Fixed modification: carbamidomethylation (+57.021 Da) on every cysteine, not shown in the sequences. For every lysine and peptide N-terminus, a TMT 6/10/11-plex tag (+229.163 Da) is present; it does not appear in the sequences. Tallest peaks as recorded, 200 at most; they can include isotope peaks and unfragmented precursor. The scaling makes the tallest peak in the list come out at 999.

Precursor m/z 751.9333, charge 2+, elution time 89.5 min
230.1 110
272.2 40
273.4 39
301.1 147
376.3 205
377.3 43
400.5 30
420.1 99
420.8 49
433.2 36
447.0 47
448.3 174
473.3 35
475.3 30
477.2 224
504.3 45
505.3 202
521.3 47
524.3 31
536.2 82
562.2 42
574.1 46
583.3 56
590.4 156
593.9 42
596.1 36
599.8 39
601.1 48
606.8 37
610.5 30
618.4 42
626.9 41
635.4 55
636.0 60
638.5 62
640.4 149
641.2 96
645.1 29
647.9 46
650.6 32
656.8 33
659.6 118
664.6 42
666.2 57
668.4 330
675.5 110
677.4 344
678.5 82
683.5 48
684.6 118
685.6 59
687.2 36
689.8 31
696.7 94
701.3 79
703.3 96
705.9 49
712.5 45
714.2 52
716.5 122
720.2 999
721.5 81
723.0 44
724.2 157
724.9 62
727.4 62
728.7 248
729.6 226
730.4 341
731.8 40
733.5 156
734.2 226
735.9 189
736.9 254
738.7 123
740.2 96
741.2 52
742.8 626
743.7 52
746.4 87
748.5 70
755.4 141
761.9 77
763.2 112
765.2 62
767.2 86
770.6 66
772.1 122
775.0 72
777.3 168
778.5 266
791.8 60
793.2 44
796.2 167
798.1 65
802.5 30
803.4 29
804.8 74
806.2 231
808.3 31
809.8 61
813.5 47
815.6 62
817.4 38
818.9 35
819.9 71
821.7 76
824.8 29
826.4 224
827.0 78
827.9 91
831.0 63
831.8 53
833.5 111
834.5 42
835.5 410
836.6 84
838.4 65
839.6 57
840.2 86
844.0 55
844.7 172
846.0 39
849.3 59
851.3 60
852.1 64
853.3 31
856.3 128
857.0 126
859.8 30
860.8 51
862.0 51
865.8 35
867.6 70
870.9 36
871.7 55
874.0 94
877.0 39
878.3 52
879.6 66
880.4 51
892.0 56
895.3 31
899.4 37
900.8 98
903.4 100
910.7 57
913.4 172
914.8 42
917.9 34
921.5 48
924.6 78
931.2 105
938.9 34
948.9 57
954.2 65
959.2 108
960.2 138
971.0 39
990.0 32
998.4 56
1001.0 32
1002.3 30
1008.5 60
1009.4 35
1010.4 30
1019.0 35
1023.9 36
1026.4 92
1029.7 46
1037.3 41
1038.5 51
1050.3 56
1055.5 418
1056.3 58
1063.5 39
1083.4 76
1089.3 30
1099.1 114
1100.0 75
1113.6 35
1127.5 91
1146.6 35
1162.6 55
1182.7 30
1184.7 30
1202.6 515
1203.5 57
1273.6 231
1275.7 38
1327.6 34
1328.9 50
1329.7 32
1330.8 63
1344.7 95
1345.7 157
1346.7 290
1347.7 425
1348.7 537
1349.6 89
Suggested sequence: AFGYSASLTK, near certain
Molecular formula: C64[13C]8H113N13[15N]2O19
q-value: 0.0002
Taxon: Homo sapiens
Precursor neutral mass: 1501.852 Da
Peak identities: 301.1 [b1]; 376.3 [y1]; 377.3 [y1 13C]; 420.1 [a2]; 448.3 [b2]; 477.2 [a3 or y2]; 505.3 [b3]; 590.4 [y3]; 640.4 [a4]; 668.4 [b4]; 677.4 [y4]; 678.5 [y4 13C]; 742.8 [prec-H2O++]; 748.5 [y5]; 755.4 [b5]; 826.4 [b6]; 835.5 [y6]; 836.6 [y6 13C]; 913.4 [b7]; 1008.5 [b8-H2O]; 1009.4 [b8-H2O 13C]; 1026.4 [b8]; 1038.5 [y8-NH3]; 1055.5 [y8]; 1127.5 [b9]; 1202.6 [y9]; 1203.5 [y9 13C]

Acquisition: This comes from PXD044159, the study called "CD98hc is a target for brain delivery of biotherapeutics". The sample was prepared from Homo sapiens. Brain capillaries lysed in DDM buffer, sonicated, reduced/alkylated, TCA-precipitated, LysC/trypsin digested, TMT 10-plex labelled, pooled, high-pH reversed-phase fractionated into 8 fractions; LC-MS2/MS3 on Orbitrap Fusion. The proteins had been digested by trypsin. Instrument and fragmentation method: Orbitrap Fusion, CID. Fragment tolerance: 0.5 m/z.